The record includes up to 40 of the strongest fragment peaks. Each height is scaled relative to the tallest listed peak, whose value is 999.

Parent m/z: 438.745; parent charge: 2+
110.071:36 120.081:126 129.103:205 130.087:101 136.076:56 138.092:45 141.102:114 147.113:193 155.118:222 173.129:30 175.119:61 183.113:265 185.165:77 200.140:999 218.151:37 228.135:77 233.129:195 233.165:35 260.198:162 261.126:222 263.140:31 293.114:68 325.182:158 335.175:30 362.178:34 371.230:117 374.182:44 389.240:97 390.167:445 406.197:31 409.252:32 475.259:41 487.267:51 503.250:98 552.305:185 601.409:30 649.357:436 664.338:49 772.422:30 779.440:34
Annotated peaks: y_1 +K = 147.113 | y_2 +L = 260.198 | y_3 +E = 389.240 | y_4 +Y = 552.305 | y_5 +P = 649.357 | b_2 +NL = 228.135 | y_1-H2O = 129.103 | y_1-NH3 = 130.087 | y_3-H2O = 371.230 | a_2 = 200.140 | int. PY-CO = 233.129 | int. PY = 261.126 | int. YE = 293.114 | int. PYE = 390.167 | int. YEL = 406.197 | int. LPYE = 503.250 | imm(Y) = 136.076
Plausible peptides: {"NLPYELK": 0.99}
Monoisotopic mass: 875.4753 Da; Intensity explained: 70%; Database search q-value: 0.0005; Precursor neutral mass: 875.475 Da; Order not shown by the fragments: N1-L2

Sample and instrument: The sample analysed here came from Triticum aestivum. The sample: material: protoplasts; genotype: transient expression of TaSGT1-GFP; treatment: bait TaSGT1-GFP; time: 16 h after transfection; extract: immunoprecipitation eluate. Protease: trypsin. Spectra were acquired by HCD fragmentation.